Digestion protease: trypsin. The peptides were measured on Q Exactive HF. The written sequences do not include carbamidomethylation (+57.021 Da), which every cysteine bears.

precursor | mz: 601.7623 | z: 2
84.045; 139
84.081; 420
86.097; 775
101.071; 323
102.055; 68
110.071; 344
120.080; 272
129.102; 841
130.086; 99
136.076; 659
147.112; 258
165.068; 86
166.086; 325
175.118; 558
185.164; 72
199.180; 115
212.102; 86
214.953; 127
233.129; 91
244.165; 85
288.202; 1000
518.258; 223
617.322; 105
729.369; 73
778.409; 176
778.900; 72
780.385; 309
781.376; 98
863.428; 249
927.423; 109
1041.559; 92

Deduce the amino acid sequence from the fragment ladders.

Precursor m/z = 601.7623, charge = 2+, neutral mass = 1201.510 Da.

Stepping through the y ions from the C-terminus, beginning from water plus a proton (19.018):
y1 175.118: +156.100 = R
y2 288.202: +113.084 = L/I
y4 518.258: +230.056 = perhaps D + D
y5 617.322: +99.064 = V
y6 780.385: +163.063 = Y
y7 927.423: +147.038 = M(+15.99)
Step from the last y ion to MH+: 275.09 = a gap that may be M(+15.99) + Q (this step gives no order)

Result: <gap 275.09>M(+15.99)YV<gap 230.056>LR, incomplete where a mass is shown. Read L as L or I.

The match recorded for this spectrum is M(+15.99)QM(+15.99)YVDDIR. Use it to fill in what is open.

Gap 275.09 -> M(+15.99)Q (275.094)
Gap 230.056 -> DD (230.054)
Total: 1201.511 Da calculated, 1201.510 Da from the precursor.

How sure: high, 99%
Fragment ions: 84.045 is Q-NH3 immonium, 86.097 is L/I immonium, 101.071 is Q immonium, 136.076 is Y immonium, 175.118 is y1+, 212.102 is b2-CH4SO+, 288.202 is y2+, 518.258 is y4+, 617.322 is y5+, 780.385 is y6+, 863.428 is y7-CH4SO+, 927.423 is y7+